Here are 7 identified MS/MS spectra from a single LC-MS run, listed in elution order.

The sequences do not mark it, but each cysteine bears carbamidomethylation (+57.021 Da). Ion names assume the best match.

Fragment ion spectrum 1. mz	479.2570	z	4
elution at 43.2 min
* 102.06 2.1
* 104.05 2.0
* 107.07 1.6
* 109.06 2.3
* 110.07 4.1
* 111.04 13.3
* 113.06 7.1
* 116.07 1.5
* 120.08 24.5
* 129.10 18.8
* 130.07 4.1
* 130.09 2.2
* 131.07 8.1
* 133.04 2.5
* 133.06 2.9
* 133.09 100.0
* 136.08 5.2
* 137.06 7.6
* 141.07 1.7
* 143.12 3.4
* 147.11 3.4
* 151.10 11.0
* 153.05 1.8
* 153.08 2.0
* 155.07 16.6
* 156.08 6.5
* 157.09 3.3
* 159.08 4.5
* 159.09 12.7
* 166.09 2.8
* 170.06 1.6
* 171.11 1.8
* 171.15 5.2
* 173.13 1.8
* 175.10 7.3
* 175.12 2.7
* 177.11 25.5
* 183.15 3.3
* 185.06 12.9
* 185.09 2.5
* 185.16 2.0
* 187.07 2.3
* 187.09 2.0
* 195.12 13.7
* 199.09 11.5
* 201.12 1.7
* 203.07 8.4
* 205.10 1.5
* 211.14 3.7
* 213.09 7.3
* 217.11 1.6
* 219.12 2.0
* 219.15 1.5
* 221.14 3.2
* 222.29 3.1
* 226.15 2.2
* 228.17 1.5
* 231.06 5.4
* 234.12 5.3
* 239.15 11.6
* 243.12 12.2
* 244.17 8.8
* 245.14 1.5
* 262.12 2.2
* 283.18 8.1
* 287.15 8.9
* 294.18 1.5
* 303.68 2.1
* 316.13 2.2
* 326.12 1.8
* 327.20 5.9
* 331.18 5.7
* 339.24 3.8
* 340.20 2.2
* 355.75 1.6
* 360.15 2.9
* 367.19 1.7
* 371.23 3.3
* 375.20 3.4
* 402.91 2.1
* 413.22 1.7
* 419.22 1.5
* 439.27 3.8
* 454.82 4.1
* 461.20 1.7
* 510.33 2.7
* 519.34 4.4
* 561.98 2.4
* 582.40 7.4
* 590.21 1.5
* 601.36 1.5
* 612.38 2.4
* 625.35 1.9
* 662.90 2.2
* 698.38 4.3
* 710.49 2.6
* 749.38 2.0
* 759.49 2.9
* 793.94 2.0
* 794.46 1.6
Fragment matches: y1 (147.11); y2 (244.17); y5 (582.40); y6 (710.49); y6++ (355.75); y8++ (454.82); y9++ (519.34); y10++ (612.38); y11++ (662.90); y13++ (793.94); y14+++ (561.98); b2 (231.06); b5 (590.21); y1-H2O (129.10); y1-NH3 (130.09); y2-H2O (226.15); y9-H2O++ (510.33); a2 (203.07); immonium E (102.06); immonium F (120.08); immonium W (159.09)
Putative peptide: DDPDFTWEVVKPLKPK [high]
Error: +2.8 ppm
Bond coverage: 10 of 15
Source protein: S-adenosylmethionine synthase 3 (METK3, Q9SJL8)
Location: 374-389
Taxon: Arabidopsis thaliana
Residues the ladder does not order: D4-F5, P12-K14

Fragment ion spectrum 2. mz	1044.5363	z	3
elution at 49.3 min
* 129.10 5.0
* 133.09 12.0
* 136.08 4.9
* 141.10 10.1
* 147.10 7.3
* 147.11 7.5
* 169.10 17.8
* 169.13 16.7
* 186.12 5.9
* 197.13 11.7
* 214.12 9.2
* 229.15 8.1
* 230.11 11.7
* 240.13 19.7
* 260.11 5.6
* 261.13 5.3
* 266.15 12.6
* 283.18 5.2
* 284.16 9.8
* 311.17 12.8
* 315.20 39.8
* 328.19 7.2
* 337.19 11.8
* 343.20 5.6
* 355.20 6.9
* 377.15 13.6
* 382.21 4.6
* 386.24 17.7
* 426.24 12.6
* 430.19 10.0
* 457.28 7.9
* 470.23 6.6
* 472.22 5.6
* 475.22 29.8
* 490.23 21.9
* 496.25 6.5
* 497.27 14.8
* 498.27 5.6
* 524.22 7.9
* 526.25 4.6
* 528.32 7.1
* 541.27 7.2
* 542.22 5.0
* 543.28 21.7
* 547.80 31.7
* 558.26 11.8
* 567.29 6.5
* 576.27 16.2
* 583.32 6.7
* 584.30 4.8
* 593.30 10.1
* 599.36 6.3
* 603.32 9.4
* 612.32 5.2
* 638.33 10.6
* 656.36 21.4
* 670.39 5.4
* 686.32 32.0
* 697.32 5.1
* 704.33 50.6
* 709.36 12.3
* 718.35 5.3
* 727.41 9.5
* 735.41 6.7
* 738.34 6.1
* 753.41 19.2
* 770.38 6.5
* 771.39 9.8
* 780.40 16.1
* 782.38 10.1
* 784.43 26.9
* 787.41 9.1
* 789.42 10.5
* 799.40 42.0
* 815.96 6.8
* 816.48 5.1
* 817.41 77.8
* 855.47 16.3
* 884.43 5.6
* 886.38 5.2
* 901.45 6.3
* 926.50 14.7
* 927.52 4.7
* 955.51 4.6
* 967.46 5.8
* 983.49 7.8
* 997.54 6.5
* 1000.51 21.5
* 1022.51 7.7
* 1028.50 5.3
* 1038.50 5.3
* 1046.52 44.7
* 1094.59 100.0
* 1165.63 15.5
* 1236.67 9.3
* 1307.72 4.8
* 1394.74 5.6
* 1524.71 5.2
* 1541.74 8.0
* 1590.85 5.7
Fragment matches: y1 (147.11); y3 (315.20); y4 (386.24); y5 (457.28); y6 (528.32); y7 (599.36); y8 (670.39); y9 (727.41); y10 (784.43); y11 (855.47); y12 (926.50); y13 (997.54); y14 (1094.59); y14++ (547.80); y15 (1165.63); y15++ (583.32); y16 (1236.67); y17 (1307.72); y18 (1394.74); y20 (1590.85); b2 (214.12); b4 (430.19); b5 (543.28); b6 (656.36); b7 (787.41); b8 (901.45); b9 (1000.51); b18 (1541.74); y1-H2O (129.10); b5-NH3 (526.25); b7-NH3 (770.38); b8-NH3 (884.43); b9-NH3 (983.49); b18-NH3 (1524.71); a2 (186.12); int(SAA) (230.11); int(AAP) (240.13); int(PVS-H2O) (266.15); int(PVS) (284.16); int(AAAP) (311.17); int(APVS) (355.20); int(PVSAA) (426.24); int(PVSAAA) (497.27)
Putative peptide: NVTDLIMNVGAGGGGGGAPVSAAAPAAAGGAAAAAPAK [high]
Error: +1.3 ppm
Bond coverage: 25 of 37
Residues the ladder does not order: N1-V2, T3-D4, G10-A18, P19-V20, P36-A37

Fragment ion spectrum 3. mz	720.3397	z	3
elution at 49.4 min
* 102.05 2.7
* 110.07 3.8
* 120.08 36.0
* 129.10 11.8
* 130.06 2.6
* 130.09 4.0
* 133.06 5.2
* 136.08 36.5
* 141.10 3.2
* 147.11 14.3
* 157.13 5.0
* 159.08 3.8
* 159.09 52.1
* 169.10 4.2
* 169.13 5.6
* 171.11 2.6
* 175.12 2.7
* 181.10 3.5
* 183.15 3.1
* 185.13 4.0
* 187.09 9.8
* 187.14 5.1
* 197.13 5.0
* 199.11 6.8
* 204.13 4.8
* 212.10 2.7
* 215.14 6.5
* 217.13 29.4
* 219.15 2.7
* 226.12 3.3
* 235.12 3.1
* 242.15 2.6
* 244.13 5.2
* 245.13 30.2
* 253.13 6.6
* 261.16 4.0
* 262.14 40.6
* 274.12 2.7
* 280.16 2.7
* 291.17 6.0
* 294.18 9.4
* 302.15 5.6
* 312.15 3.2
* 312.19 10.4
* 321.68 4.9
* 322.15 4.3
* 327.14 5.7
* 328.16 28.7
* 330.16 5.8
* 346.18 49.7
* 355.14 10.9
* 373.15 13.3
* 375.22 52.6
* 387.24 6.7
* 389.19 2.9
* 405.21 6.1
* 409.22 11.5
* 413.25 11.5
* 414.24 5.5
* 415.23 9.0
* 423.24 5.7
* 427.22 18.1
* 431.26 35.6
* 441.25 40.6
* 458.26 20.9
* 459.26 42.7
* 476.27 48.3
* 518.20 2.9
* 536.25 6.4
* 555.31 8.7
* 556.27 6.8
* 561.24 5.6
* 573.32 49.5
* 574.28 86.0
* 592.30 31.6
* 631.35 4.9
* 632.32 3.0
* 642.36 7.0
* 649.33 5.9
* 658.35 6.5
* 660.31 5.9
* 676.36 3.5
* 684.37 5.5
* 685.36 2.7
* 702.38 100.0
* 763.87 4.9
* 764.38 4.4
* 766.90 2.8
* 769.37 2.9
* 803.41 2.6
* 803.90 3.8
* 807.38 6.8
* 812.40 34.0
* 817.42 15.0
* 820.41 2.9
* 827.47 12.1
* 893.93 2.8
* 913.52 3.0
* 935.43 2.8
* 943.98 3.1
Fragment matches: y1 (147.11); y2 (204.13); y3 (291.17); y4 (405.21); y5 (536.25); y6 (649.33); y8 (817.42); y8++ (409.22); y15++ (763.87); y17++ (893.93); b3 (373.15); y1-H2O (129.10); y1-NH3 (130.09); b3-H2O (355.14); b4-H2O (518.20); a1 (102.05); a2 (159.08); int(PPGH) (389.19); int(VFPA) (415.23); int(PPGHGD) (561.24); immonium H (110.07); immonium F (120.08); immonium Y (136.08); immonium W (159.09)
Putative peptide: EGWYPPGHGDVFPALMNSGK [fairly high]
Error: +1.4 ppm
Bond coverage: 9 of 19
Residues the ladder does not order: E1-W3, Y4-P5, P6-F12, P13-A14

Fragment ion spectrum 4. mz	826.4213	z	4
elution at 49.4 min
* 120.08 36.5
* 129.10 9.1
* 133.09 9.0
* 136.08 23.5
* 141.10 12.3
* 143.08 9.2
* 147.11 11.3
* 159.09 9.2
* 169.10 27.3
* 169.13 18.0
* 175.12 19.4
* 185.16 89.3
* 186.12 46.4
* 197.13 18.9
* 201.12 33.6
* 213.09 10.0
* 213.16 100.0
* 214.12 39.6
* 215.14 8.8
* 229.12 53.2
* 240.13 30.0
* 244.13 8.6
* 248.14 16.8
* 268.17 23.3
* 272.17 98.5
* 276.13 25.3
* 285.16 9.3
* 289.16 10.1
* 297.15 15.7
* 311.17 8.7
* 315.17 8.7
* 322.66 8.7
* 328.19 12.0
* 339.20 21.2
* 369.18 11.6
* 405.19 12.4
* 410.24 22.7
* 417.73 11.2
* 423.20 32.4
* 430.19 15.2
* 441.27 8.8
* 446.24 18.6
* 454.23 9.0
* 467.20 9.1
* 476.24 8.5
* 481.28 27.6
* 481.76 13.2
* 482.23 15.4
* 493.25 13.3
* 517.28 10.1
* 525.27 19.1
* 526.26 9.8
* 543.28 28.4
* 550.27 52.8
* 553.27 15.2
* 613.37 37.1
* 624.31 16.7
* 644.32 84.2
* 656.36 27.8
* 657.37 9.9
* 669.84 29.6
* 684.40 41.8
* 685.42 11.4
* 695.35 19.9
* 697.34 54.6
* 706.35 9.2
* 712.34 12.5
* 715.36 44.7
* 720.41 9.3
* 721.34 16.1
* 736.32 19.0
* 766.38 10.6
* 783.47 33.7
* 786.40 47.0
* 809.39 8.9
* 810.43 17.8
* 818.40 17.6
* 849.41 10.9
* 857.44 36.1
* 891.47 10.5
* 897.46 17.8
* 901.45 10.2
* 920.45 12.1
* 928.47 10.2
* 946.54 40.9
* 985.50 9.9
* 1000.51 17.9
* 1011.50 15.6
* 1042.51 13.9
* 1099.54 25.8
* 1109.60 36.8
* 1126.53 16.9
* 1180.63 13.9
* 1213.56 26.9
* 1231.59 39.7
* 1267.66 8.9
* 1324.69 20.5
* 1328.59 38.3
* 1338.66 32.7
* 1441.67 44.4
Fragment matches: y1 (147.11); y3 (405.19); y4 (476.24); y6 (644.32); y6++ (322.66); y7 (715.36); y8 (786.40); y9 (857.44); y10 (928.47); y11 (985.50); y11++ (493.25); y12 (1042.51); y13 (1099.54); y13++ (550.27); y16 (1338.66); y16++ (669.84); b2 (214.12); b3 (315.17); b4 (430.19); b5 (543.28); b6 (656.36); b8 (901.45); b9 (1000.51); y1-H2O (129.10); y7-H2O (697.34); b3-H2O (297.15); b5-H2O (525.27); b5-NH3 (526.26); a2 (186.12); int(AAP) (240.13); int(APV) (268.17); int(VGAG) (285.16); int(AAAP) (311.17); int(APVA) (339.20); int(PAAE) (369.18); int(PVAAA) (410.24); int(PVAAAA) (481.28)
Putative peptide: NVTDLIMNVGAGGGGGAPVAAAAPAAGGGAAAAPAAEEK [fairly high]
Error: +6.0 ppm
Bond coverage: 19 of 38
Source protein: Large ribosomal subunit protein P1w (RPP1A, Q8LCW9)
Location: 55-93
Taxon: Arabidopsis thaliana
Residues the ladder does not order: N1-V2, M7-N8, G10-A23, P24-A26, P34-A35
Apparently also in the isolation window: DIVGSAYYVAPEVLR (2+, m/z 826.44): y1 (175.12); b2 (229.12); b3 (328.19); y5 (613.37); y6 (684.40); y7 (783.47); y8 (946.54); y9 (1109.60); y10 (1180.63); y11 (1267.66); y12 (1324.69)

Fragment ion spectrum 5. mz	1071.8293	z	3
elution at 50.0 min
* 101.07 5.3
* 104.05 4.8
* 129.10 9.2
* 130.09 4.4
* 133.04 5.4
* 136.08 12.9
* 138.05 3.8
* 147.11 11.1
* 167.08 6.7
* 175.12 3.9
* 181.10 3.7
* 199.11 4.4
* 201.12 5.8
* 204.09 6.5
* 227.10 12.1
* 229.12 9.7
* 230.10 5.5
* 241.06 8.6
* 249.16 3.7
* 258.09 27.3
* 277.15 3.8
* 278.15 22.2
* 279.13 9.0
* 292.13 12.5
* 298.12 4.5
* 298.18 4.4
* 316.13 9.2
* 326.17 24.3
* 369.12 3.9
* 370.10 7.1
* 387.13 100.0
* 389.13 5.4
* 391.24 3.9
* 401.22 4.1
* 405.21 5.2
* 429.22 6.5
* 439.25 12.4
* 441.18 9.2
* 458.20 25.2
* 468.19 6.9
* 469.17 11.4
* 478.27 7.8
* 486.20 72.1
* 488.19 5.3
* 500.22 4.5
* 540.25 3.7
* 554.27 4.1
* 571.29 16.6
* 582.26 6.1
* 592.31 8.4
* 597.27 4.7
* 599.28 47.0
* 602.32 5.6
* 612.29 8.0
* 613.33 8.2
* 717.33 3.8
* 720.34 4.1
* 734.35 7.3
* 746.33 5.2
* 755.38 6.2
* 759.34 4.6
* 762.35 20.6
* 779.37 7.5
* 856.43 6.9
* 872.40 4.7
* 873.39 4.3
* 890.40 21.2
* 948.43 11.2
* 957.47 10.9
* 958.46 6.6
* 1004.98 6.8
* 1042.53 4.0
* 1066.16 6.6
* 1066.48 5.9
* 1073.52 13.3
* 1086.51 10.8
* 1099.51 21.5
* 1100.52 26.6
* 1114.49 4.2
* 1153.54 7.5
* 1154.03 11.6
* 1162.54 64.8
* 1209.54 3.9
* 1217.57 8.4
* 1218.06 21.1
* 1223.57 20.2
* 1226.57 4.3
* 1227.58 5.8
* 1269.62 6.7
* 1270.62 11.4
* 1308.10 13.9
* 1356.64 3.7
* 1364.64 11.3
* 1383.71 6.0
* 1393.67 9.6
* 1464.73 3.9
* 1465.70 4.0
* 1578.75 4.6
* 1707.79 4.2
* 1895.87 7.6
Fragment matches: y1 (147.11); y2 (278.15); y3 (391.24); y4 (478.27); y5 (592.31); y6 (755.38); y7 (856.43); y8 (957.47); y9 (1086.51); y10 (1223.57); y10++ (612.29); y12 (1393.67); y13 (1464.73); y14 (1578.75); y15 (1707.79); y17 (1895.87); y17++ (948.43); y18++ (1004.98); y21++ (1162.54); y22++ (1226.57); y23++ (1308.10); y24++ (1364.64); b2 (258.09); b3 (387.13); b4 (486.20); b5 (599.28); b6 (762.35); b7 (890.40); y1-H2O (129.10); y1-NH3 (130.09); y21-H2O++ (1153.54); y21-NH3++ (1154.03); y22-H2O++ (1217.57); y22-NH3++ (1218.06); b3-H2O (369.12); b4-H2O (468.19); b7-H2O (872.40); b7-NH3 (873.39); a1 (133.04); a2 (230.10); a4 (458.20); a5 (571.29); a6 (734.35); p-NH3+++ (1066.16); int(PE-CO) (199.11); int(SI) (201.12); int(PE) (227.10); int(EV) (229.12); int(LY-CO) (249.16); int(LY) (277.15); int(YQ) (292.13); int(PSM-H2O) (298.12); int(PSM) (316.13); int(PEV) (326.17); int(LYQ) (405.21); int(PSMI) (429.22); int(PEVL) (439.25); int(PEVLY) (602.32); immonium Q (101.07); immonium M (104.05); immonium Y (136.08)
Putative peptide: CPEVLYQPSMIGMENAGIHETTYNSIMK [high]
Error: +0.3 ppm
Bond coverage: 22 of 27
Residues the ladder does not order: C1-P2, P8-M10, G12-M13, G17-I18

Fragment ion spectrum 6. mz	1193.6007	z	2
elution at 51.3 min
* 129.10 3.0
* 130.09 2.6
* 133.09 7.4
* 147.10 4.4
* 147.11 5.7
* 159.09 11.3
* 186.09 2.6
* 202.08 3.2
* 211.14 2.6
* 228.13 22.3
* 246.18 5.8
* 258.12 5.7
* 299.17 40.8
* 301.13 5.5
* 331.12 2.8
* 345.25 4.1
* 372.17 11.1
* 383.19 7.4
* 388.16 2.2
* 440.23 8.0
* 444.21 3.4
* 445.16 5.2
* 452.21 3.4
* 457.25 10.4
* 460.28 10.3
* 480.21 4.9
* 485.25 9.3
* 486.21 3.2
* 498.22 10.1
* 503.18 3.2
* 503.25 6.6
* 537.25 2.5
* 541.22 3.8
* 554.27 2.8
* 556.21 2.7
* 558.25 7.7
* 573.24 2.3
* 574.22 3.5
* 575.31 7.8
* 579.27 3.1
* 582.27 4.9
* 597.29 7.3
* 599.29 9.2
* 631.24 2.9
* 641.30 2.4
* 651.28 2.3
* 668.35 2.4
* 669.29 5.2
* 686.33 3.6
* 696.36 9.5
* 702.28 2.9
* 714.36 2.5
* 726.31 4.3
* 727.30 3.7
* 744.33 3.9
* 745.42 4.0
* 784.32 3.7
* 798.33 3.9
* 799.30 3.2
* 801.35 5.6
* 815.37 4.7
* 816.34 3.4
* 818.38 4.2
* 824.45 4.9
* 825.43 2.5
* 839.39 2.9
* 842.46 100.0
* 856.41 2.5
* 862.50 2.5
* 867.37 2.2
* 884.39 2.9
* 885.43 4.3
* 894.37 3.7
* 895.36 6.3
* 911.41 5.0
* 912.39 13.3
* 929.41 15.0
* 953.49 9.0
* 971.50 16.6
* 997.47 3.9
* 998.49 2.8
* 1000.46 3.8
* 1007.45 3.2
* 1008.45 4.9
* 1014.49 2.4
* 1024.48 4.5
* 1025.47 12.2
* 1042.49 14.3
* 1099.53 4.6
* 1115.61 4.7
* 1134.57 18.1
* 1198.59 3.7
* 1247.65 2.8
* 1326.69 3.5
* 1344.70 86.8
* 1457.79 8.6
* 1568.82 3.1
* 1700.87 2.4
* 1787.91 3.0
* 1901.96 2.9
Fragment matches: y1 (147.11); y2 (246.18); y3 (345.25); y4 (460.28); y5 (575.31); y8 (842.46); y9 (971.50); y10 (1134.57); y11 (1247.65); y12 (1344.70); y13 (1457.79); y15 (1700.87); y16 (1787.91); y17 (1901.96); b2 (228.13); b3 (299.17); b4 (485.25); b5 (599.29); b6 (686.33); b7 (801.35); b8 (929.41); b9 (1042.49); y1-H2O (129.10); y1-NH3 (130.09); y8-H2O (824.45); y8-NH3 (825.43); y9-H2O (953.49); y12-H2O (1326.69); y14-NH3 (1568.82); b5-NH3 (582.27); b6-NH3 (669.29); b7-NH3 (784.32); b8-H2O (911.41); b8-NH3 (912.39); b9-H2O (1024.48); b9-NH3 (1025.47); a4 (457.25); a9 (1014.49); int(NA) (186.09); int(NS) (202.08); int(LP) (211.14); int(AW) (258.12); int(WN) (301.13); int(SDQ) (331.12); int(NAW) (372.17); int(PGLD) (383.19); int(WNS) (388.16); int(SDQL) (444.21); int(NSDQ) (445.16); int(NAWN) (486.21); int(PGLDD) (498.22); int(PIYE) (503.25); int(PGLDDV) (597.29); immonium W (159.09)
Putative peptide: INAWNSDQLPIYEPGLDDVVK [high]
Error: +0.7 ppm
Bond coverage: 17 of 20
Source protein: UDP-glucose 6-dehydrogenase 3 (UGD3, Q9LF33)
Location: 39-59
Taxon: Arabidopsis thaliana
Residues the ladder does not order: I1-N2, P14-L16

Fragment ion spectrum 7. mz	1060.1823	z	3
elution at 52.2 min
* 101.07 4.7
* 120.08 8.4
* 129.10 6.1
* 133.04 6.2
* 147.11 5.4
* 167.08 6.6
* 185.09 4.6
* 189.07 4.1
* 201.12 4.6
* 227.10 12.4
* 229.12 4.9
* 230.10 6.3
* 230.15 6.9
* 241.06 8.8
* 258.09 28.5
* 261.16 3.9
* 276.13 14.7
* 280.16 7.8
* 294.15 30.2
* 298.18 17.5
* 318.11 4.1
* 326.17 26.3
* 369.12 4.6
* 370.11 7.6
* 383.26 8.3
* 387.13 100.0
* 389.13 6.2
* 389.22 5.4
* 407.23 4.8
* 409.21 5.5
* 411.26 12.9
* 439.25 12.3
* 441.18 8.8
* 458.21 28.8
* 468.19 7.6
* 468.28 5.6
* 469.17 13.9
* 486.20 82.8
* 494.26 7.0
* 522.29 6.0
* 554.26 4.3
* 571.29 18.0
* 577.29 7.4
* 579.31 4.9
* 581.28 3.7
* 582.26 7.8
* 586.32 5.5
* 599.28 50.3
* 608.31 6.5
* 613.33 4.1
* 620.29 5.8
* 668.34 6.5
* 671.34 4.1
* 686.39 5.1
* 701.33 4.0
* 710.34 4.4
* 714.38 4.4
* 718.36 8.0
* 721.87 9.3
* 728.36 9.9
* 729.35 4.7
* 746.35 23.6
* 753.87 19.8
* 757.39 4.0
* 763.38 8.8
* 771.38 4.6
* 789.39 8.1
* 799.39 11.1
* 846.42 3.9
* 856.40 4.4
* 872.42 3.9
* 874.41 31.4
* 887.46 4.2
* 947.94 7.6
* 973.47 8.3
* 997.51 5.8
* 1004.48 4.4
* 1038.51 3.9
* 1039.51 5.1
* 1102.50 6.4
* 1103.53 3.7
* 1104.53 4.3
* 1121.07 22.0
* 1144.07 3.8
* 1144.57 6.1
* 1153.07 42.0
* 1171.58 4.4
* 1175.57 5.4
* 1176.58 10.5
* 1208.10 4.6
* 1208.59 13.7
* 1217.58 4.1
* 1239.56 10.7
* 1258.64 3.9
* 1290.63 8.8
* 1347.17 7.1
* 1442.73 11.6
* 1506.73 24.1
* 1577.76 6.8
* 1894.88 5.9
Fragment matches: y1 (147.11); y2 (294.15); y3 (407.23); y4 (494.26); y5 (608.31); y6 (771.38); y7 (872.42); y8 (973.47); y9 (1102.50); y10 (1239.56); y10++ (620.29); y13 (1506.73); y13++ (753.87); y14 (1577.76); y14++ (789.39); y17 (1894.88); y17++ (947.94); y18++ (1004.48); y20++ (1104.53); y21++ (1153.07); y23++ (1290.63); y24++ (1347.17); b2 (258.09); b3 (387.13); b4 (486.20); b5 (599.28); b6 (746.35); b7 (874.41); b10 (1171.58); b20++ (1103.53); y1-H2O (129.10); y2-CH4SO (230.15); y3-H2O (389.22); y9-CH4SO (1038.51); y10-CH4SO (1175.57); y13-CH4SO (1442.73); y13-CH4SO++ (721.87); y14-CH4SO++ (757.39); y21-CH4SO++ (1121.07); y22-NH3++ (1208.59); b3-H2O (369.12); b4-H2O (468.19); b5-H2O (581.28); b7-H2O (856.40); a1 (133.04); a2 (230.10); a4 (458.21); a5 (571.29); a6 (718.36); a7 (846.42); int(PS-H2O) (167.08); int(PS) (185.09); int(GM) (189.07); int(SL) (201.12); int(PE) (227.10); int(EV) (229.12); int(LF) (261.16); int(FQ) (276.13); int(PSL-H2O) (280.16); int(PSL) (298.18); int(GME) (318.11); int(PEV) (326.17); int(PSLI) (411.26); int(PEVL) (439.25); int(PSLIG) (468.28); int(PEVLF) (586.32); int(PEVLFQ) (714.38); immonium Q (101.07); immonium F (120.08); y9-CH4SO iso1 (1039.51)
Putative peptide: CPEVLFQPSLIGMEAPGIHETTYNSIM(ox)K [high]
Error: +2.1 ppm
Bond coverage: 21 of 27
Source protein: Actin-7 (ACT7, P53492)
Location: 259-286
Taxon: Arabidopsis thaliana
Residues the ladder does not order: C1-P2, S9-L10, G12-E14, P16-I18

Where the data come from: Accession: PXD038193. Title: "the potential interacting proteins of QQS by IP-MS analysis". Sample organism: Arabidopsis thaliana. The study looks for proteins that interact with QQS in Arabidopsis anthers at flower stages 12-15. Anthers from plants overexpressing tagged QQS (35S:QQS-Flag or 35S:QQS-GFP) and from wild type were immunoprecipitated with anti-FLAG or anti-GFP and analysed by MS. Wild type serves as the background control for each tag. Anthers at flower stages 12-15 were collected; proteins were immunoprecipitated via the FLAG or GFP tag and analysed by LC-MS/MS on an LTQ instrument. Experimental condition: material: anthers; time: flower stage 12-15; genotype: QQS overexpression (35S:QQS-Flag); extract: anti-FLAG immunoprecipitation. Protein cleavage by trypsin. For these measurements the instrument was LTQ and fragmentation was done by HCD.